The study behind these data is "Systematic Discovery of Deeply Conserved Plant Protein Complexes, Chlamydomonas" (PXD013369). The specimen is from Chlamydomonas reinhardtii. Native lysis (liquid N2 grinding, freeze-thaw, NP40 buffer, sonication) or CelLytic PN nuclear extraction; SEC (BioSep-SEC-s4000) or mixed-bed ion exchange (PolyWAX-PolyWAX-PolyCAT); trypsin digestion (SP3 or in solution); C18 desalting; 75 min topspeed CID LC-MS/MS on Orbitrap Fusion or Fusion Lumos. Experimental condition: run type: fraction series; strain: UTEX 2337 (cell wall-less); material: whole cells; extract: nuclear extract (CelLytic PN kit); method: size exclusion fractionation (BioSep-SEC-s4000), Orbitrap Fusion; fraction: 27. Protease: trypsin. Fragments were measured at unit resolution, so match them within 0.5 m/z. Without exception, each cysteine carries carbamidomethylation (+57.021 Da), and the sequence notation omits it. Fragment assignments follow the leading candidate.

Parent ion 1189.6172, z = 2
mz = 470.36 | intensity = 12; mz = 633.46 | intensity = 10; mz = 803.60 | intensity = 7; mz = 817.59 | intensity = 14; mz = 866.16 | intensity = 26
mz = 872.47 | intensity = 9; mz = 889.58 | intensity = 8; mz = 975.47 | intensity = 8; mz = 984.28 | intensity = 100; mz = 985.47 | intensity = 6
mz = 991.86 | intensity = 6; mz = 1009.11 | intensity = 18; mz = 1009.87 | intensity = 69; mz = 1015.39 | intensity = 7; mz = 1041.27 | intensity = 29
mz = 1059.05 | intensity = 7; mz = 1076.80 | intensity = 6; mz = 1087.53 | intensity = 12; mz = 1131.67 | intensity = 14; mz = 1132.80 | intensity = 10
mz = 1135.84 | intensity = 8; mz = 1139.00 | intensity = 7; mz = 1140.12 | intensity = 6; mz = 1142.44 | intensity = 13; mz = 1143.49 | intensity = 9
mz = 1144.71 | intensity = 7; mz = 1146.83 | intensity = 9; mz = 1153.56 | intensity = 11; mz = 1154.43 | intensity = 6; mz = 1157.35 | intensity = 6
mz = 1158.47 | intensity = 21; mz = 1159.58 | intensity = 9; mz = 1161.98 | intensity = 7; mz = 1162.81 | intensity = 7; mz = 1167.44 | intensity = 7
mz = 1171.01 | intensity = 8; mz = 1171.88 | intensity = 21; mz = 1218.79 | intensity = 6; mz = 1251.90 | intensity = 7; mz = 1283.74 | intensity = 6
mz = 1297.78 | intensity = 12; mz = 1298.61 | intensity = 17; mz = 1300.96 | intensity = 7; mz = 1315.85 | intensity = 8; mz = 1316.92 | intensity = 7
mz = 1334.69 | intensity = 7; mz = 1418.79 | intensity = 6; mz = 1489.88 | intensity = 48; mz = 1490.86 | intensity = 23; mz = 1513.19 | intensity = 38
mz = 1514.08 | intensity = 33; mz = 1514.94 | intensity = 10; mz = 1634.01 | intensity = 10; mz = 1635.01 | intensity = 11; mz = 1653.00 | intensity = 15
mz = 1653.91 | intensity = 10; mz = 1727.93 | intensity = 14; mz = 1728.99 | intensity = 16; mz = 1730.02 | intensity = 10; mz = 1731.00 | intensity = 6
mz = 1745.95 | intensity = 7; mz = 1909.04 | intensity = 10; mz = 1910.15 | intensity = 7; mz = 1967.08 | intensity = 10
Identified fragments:
* 470.36 = y_4
* 633.46 = y_5
* 803.60 = y_7
* 1131.67 = y_10
* 1489.88 = y_13
* 1653.00 = y_14
* 1967.08 = y_17
* 984.28 = y_17^2+
* 1041.27 = y_18^2+
* 1076.80 = y_19^2+
* 889.58 = b_8
* 1087.53 = b_10
* 1334.69 = b_12
* 1745.95 = b_16
* 1909.04 = b_17
* 872.47 = b_8-NH3
* 1727.93 = b_16-H2O
* 1132.80 = y_10 M+1
* 1490.86 = y_13 M+1
* 1653.91 = y_14 M+1
* 1728.99 = b_16-H2O M+1
* 1910.15 = b_17 M+1
Best candidate: LLANPGCYPTCSQLGLYPLLK
Assignment confidence: 99%
Cleavages seen: 11 of 20; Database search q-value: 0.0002; From protein: Probable N-acetyl-gamma-glutamyl-phosphate reductase, chloroplastic (CHLRE_03g146187v5, A8J2X6); Location: 181-201; Species: Chlamydomonas reinhardtii; Precursor neutral mass: 2377.220 Da; Stretches of unproven order: P5-C7, P9-T10, Q13-L14, G15-L16, P18-K21